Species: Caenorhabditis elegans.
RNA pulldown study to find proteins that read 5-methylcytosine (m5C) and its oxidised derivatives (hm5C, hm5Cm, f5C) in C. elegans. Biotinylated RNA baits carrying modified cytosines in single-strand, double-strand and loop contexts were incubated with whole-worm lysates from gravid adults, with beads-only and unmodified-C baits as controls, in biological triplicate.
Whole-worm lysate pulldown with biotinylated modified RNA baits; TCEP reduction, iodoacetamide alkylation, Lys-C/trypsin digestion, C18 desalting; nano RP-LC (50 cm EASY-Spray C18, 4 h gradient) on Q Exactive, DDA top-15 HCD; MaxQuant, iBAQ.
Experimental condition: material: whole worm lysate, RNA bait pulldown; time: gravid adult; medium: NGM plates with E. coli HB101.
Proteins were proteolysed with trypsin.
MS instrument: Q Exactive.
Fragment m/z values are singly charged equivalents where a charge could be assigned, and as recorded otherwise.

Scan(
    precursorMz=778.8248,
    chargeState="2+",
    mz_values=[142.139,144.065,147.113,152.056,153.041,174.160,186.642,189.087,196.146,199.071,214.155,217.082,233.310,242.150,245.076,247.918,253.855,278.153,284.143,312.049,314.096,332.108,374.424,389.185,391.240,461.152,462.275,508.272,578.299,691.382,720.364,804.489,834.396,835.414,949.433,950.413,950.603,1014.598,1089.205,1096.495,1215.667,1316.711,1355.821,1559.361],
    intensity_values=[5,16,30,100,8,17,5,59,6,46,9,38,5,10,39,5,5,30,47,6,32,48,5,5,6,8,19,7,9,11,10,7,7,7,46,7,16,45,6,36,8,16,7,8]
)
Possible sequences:
1. DTDEFDNEEALMK | high
Mods: none
Elemental formula: C64H97N15O28S
Theoretical neutral mass: 1555.6348 Da
Share of listed intensity explained: 53%
Cleavages seen: 10 of 12
Protein's organism: Caenorhabditis elegans
Precursor neutral mass: 1555.635 Da
Fragment ions:
ion	m/z
a(2)	189.087
b(3)	332.108
b(2)-H2O	199.071
y(8)	949.433
int. DE	245.076
b(2)	217.082
y(9)	1096.495
b(3)-H2O	314.096
y(2)	278.153
y(1)	147.113
y(4)	462.275
y(6)	720.364
b(4)	461.152
y(7)	834.396
y(3)	391.240